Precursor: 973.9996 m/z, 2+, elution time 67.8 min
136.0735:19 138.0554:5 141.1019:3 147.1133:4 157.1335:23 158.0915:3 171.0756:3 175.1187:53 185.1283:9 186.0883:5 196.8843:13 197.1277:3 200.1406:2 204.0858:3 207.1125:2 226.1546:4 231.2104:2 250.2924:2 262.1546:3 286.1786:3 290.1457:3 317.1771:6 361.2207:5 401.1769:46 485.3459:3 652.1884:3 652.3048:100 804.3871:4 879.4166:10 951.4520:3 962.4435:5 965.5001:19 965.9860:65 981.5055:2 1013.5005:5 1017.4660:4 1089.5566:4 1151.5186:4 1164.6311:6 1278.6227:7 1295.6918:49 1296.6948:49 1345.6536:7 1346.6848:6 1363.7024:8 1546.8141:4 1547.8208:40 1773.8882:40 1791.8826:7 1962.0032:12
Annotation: 157.1335 -> int AL-CO, 158.0915 -> y1-NH3, 175.1187 -> y1, 185.1283 -> int AL, 290.1457 -> y2, 401.1769 -> b3, 652.3048 -> y5, 951.4520 -> y8, 1295.6918 -> b12, 1296.6948 -> b12 isotope, 1546.8141 -> y14
Sequence: REDALQAVILADSFQDR 90%
Molecular formula: C83H135N25O29; Precursor mass error: -0.6 ppm; Intensity explained: 50%; Source protein: Mannose-1-phosphate guanyltransferase (SMACR_08304, A0A8S8ZQ17); Residues: 27-43; Protein's organism: Sordaria macrospora; Measured neutral mass: 1945.985 Da; Residues the ladder does not order: R1-D3, A4-I9, L10-D12, S13-Q15

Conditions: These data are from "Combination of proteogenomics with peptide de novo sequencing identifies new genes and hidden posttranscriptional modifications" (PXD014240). Organism(s): Sordaria macrospora. The sample: strain: R19027 (wild type); genotype: wild type; genome: PRJNA391581; material: mycelium; time: 7 days; medium: BMM liquid medium; method: trypsin digestion, pH 8. The digestion used trypsin.